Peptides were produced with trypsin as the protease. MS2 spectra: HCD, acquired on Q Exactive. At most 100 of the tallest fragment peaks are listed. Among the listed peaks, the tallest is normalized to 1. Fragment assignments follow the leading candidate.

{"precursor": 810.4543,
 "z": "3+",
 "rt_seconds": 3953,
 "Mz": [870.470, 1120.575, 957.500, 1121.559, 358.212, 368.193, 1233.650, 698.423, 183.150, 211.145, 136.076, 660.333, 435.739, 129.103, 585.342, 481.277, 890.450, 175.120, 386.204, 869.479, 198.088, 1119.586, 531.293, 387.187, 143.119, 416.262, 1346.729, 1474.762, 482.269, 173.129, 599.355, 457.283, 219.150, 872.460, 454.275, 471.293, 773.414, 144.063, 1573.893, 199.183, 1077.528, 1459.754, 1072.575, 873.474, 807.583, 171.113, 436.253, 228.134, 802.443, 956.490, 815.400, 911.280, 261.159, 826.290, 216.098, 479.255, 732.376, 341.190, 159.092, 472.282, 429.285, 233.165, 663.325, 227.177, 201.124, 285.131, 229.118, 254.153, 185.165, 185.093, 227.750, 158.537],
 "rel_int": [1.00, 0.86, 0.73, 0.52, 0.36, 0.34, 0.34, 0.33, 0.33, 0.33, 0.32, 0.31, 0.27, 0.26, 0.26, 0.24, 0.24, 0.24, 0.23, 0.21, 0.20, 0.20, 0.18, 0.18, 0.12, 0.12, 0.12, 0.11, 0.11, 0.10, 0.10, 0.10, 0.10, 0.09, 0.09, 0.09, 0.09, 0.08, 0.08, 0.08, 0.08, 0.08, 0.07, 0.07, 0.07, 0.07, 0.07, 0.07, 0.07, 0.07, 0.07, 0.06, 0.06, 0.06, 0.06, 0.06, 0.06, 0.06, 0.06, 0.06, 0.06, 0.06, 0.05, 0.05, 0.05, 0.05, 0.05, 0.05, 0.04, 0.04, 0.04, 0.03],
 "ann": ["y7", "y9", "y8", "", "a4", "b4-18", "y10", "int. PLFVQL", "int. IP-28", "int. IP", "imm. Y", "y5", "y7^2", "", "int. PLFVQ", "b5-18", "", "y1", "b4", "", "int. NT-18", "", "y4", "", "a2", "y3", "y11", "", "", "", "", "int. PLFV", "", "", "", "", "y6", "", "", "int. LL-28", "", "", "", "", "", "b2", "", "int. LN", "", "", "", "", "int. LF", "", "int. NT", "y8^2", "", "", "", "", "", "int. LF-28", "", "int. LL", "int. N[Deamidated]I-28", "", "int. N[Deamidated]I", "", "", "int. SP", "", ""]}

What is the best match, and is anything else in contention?
GLNTIPLFVQLLYSPIEN[Deamidated]IQR (high) / GLNTIPLFVQLLYSPIENIQ[Deamidated]R (very low)
Positional isomers that this scan does not fully resolve.